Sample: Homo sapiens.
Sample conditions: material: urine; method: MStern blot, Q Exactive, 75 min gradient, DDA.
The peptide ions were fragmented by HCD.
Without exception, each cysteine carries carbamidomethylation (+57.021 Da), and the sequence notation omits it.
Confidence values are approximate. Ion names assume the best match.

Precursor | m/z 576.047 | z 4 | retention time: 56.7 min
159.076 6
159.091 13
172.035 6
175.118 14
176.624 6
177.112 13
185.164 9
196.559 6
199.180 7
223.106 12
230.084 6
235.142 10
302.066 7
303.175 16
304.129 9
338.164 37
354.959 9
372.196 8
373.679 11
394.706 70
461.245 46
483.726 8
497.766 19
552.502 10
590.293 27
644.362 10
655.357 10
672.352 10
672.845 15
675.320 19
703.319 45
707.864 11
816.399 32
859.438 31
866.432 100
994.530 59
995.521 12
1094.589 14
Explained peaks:
* 159.076 = AS internal
* 175.118 = y1
* 303.175 = y3
* 461.245 = y5
* 497.766 = y9^2+
* 590.293 = y6
* 672.352 = y12^2+
* 675.320 = a5
* 703.319 = b5
* 707.864 = y13^2+
* 816.399 = b6
* 866.432 = y8
* 994.530 = y9
Proposed peptide: YGRYYIAASYVKYLESAGAR, 0.99
PTMs: none
Formula: C107H157N27O30
Monoisotopic mass: 2300.1590 Da
Explained intensity: 53%
Protein match: Gamma-glutamyl hydrolase (GGH, Q92820)
Protein positions: 51-70
Protein's organism: Homo sapiens
Measured neutral mass: 2300.159 Da
Stretches of unproven order: Y1-Y5, S9-V11, Y13-L14, S16-A17, G18-A19